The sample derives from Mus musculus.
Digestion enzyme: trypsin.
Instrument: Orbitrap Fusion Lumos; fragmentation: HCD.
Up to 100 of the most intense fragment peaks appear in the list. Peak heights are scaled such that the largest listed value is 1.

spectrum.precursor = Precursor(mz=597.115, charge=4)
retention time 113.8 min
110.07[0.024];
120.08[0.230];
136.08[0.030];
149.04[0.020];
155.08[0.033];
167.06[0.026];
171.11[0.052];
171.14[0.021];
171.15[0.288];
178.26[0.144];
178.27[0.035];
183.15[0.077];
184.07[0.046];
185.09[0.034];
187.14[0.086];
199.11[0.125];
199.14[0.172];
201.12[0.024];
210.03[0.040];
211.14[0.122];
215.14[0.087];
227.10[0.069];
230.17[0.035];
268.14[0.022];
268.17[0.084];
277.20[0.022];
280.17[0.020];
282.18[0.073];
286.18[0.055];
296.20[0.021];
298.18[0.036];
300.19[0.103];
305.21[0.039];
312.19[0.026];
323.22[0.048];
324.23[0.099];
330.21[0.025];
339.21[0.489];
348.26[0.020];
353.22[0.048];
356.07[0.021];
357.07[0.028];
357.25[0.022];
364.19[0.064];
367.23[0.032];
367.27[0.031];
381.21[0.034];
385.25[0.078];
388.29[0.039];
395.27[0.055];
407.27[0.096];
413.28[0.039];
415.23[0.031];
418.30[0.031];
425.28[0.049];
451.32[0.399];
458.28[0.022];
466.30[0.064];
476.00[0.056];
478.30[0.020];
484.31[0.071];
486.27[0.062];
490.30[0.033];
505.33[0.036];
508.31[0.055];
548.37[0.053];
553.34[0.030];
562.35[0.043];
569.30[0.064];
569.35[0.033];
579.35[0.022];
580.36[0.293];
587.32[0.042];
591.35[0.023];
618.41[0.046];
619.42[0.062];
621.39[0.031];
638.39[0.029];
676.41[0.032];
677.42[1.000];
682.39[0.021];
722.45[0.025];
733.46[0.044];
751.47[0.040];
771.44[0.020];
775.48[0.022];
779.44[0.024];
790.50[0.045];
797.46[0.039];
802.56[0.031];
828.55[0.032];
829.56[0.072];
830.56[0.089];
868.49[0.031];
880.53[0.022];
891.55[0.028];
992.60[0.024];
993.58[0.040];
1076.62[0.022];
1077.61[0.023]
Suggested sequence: VVTIAPGLFATPLLTTLPEK[+304.2071]
Conf.: 0.99
Other possibilities: none
Molecular formula: C107[13C]7H190N22[15N]2O30
Monoisotopic mass: 2384.4255 Da
Explained intensity: 69%
Cleavages seen: 12 of 19
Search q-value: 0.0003
From protein: 3-hydroxyacyl-CoA dehydrogenase type-2 (Hsd17b10, O08756)
Protein positions: 193-212
Fragment assignments: imm F at 120.08, internal PG at 155.08, internal GL at 171.11, a2 at 171.15, internal PL-28 at 183.15, internal TI-28 at 187.14, internal TP at 199.11, b2 at 199.14, internal VT at 201.12, internal PL at 211.14, internal TI at 215.14, internal PE at 227.10, internal PGL at 268.17, b3-18 at 282.18, internal TIA at 286.18, b3 at 300.19, tag ion at 305.21, internal TPL at 312.19, internal PLL at 324.23, y3-18^2+ at 330.21, y3^2+ at 339.21, internal VTIA at 385.25, b4-18 at 395.27, b4 at 413.28, internal PGLF at 415.23, internal TPLL at 425.28, y1 at 451.32, b5-18 at 466.30, b5 at 484.31, internal PGLFA at 486.27, y2-18 at 562.35, y2 at 580.36, internal PGLFAT at 587.32, b7 at 638.39, y3 at 677.42, b8-18 at 733.46, b8 at 751.47, y4 at 790.50, b9-18 at 880.53, y5 at 891.55, y6 at 992.60